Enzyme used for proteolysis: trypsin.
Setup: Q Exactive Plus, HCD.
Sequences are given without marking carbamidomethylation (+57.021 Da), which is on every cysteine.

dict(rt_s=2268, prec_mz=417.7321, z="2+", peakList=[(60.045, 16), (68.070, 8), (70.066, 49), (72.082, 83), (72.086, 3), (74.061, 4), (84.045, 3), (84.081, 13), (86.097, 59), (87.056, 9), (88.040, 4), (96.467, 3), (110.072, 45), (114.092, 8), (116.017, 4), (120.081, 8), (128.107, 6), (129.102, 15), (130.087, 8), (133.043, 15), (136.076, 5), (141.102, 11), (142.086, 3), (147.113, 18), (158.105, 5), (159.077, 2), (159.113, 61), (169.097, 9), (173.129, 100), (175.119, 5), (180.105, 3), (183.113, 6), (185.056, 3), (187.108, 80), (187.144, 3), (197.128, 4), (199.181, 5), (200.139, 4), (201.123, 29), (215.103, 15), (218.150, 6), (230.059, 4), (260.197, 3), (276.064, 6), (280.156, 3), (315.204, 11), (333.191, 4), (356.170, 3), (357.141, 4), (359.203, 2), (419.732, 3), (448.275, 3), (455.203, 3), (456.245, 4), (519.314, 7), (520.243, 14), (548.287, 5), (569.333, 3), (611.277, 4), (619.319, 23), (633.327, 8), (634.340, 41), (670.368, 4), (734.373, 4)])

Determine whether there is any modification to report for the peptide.
No, none.

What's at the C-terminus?
It is lysine (K).

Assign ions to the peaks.
m/z 173.129: a2
m/z 86.097: L/I immonium
m/z 634.340: y6
m/z 201.123: b2
m/z 147.113: y1
m/z 60.045: a1
m/z 129.102: y1-H2O
m/z 84.081: K-NH3 immonium
m/z 130.087: y1-NH3
m/z 519.314: y5
m/z 183.113: b2-H2O
m/z 88.040: D immonium
m/z 74.061: T immonium
m/z 260.197: y2
m/z 448.275: y4

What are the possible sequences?
SLDASTLK (0.99)

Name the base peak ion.
It is a2 at m/z 173.129: the first 2 residues (SL), charge 1+, minus CO.

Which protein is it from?
Ucr-1 (WBGene00111182, A0A2A6CQV5, Pristionchus pacificus), residues 180 to 187.

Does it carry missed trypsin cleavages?
None.

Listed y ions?
y1, y2, y4, y5 and y6.